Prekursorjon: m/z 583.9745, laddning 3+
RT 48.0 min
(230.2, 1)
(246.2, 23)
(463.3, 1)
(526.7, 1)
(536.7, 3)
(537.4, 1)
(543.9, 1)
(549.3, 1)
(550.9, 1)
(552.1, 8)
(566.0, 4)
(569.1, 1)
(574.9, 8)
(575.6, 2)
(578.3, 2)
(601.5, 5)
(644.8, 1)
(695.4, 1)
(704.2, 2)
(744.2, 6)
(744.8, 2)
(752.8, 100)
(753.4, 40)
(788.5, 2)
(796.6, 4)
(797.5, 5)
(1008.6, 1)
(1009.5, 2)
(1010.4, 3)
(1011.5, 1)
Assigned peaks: 246.2 (y2), 549.3 (y5), 704.2 (y10++), 536.7 (b5++), 601.5 (b6++), 752.8 (b9++), 788.5 (b10++), 797.5 (b3-H2O), 578.3 (precursor-H2O+++)
Rank 1: [+229.1629]-NK[+229.1629]NQEESTDAR (0.99)
Modified residues: a TMT 6/10/11-plex tag on the N-terminus and a TMT 6/10/11-plex tag on K2
Theoretical neutral mass: 1748.9059 Da
Share of listed intensity explained: 61%
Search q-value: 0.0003
Protein match: Protein flightless-1 homolog (Flii, Q5RKI5)
Order taken from the database: K2-E5, S7-D9

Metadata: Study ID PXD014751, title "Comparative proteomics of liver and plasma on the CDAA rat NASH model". The sample originates from Rattus norvegicus. Sample details: strain: Han Wistar (RjHan:WI); time: 12 weeks on diet; diet: CDAA and CSAA animals mixed in one TMT plex. Proteolysis was carried out with trypsin. Run on Orbitrap Fusion Lumos, fragmented with CID. Fragment m/z values are accurate only to about 0.5.